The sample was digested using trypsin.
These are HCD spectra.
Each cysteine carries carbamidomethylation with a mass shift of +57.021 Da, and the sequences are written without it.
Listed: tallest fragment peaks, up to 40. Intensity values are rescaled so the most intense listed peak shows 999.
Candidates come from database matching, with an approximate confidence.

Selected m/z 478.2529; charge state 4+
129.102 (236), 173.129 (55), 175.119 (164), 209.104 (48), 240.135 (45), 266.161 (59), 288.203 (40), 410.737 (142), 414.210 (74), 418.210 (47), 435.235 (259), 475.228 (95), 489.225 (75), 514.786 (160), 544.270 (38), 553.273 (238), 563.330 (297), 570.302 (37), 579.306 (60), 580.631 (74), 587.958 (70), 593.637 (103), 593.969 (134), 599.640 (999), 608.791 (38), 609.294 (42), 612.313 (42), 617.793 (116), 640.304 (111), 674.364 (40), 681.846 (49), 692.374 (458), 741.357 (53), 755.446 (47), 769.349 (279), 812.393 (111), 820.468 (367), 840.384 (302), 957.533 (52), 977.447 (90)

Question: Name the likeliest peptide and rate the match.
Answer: IGAREPEEAHKEKPYR
Estimated confidence: 0.99

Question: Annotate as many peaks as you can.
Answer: {"y1+": 175.12, "y3+": 435.24, "y4+": 563.33, "y5+": 692.37, "y6+": 820.47, "y6++": 410.74, "y7+": 957.53, "y8++": 514.79, "y9++": 579.31, "y14+++": 580.63, "y15+++": 599.64, "y3-NH3+": 418.21, "y5-H2O+": 674.36, "y9-H2O++": 570.30, "internal-AH": 209.10, "internal-HK": 266.16, "internal-GARE": 414.21}

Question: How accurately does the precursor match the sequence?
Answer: The m/z calculates to 478.2524, so the error is +1.0 ppm.

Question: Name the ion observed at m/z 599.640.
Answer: m/z 599.640 is due to y15+++, that is, the last 15 residues (GAREPEEAHKEKPYR), charge 3+.

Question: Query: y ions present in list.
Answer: y1, y3, y4, y5, y6, y7, y8, y9, y14 and y15.

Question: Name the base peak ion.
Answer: For m/z 599.640, the assignment is y15+++: the last 15 residues (GAREPEEAHKEKPYR), charge 3+.